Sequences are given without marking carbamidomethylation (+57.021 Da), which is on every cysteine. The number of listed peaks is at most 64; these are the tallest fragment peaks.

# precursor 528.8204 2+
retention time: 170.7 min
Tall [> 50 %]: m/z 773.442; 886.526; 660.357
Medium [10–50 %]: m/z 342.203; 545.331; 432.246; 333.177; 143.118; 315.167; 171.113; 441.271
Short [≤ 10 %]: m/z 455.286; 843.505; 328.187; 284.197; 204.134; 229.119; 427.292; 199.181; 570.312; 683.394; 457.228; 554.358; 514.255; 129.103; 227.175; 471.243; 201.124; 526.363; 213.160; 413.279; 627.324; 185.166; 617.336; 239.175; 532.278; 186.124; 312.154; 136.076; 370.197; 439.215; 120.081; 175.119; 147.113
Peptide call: AVLLDLVEGK
How sure: 99%
Runners-up: none found
Modified residues: none | Formula: C48H85N11O15 | Share of listed intensity explained: 91% | Bonds covered: 8 of 9 | Source protein: Myosin heavy chain, putative (BN1205_076490, B6KB46) | Neutral mass: 1055.626 Da
Peak assignments:
mz,ion
147.113,y(1)
204.134,y(2)
333.177,y(3)
432.246,y(4)
545.331,y(5)
660.357,y(6)
773.442,y(7)
886.526,y(8)
171.113,b(2)
284.197,b(3)
129.103,y(1)-H2O
186.124,y(2)-H2O
315.167,y(3)-H2O
143.118,a(2)
185.166,int(VL-CO)
199.181,int(LL-CO)
201.124,int(LD-CO)
213.160,int(VL)
227.175,int(LL)
229.119,int(LD)
328.187,int(DLV)
342.203,int(LLD)
441.271,int(VLLD)
455.286,int(LLDL)
457.228,int(DLVE)

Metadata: The study covers Homo sapiens and Toxoplasma gondii RH. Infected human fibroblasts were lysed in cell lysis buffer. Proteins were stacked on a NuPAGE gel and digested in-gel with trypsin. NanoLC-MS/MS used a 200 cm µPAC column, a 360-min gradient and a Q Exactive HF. The sample: strain: RH AP2XII-1 mAID / AP2XI-2 mAID; material: infected human foreskin fibroblast cells; genotype: AP2XII-1 and AP2XI-2 conditional double knockdown (auxin-inducible degron); treatment: indole-3-acetic acid (AP2 depletion); time: 48 h; medium: DMEM with 10% fetal bovine serum. Proteolytic enzyme: trypsin. Instrument: Q Exactive HF.